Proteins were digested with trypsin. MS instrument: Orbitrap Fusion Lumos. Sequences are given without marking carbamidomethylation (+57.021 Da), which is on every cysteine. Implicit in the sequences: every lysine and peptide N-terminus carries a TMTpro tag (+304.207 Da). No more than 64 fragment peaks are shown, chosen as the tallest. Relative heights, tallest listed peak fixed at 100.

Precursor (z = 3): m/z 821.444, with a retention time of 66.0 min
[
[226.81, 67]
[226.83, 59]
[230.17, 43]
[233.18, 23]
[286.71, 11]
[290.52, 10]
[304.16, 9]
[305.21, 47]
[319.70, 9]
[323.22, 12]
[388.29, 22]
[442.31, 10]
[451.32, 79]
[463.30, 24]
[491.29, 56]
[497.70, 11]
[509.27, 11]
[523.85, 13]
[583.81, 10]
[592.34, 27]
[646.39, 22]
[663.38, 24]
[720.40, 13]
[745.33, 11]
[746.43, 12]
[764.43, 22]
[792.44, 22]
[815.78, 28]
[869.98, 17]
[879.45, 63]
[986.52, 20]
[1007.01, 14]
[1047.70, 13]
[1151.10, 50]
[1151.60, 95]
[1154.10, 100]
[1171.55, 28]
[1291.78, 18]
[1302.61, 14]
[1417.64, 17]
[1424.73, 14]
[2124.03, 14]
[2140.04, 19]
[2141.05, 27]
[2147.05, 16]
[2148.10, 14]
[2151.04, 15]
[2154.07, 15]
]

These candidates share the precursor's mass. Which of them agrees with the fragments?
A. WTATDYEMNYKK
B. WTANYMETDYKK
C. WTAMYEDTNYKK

Choose A, WTATDYEMNYKK.

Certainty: 99%
Labelled peaks: 451.32 -> y1+ +K, 442.31 -> y2++ +K, 523.85 -> y3++ +Y, 1291.78 -> y5+ +MN, 646.39 -> y5++, 792.44 -> y7++ +YE, 986.52 -> y11++, 491.29 -> b1+ +W, 592.34 -> b2+ +T, 663.38 -> b3+ +A, 764.43 -> b4+ +T, 879.45 -> b5+ +D, 1171.55 -> b7+ +YE, 1302.61 -> b8+ +M, 746.43 -> b4-H2O+, 463.30 -> a1+, 815.78 -> precursor-NH3+++, 305.21 -> intact tag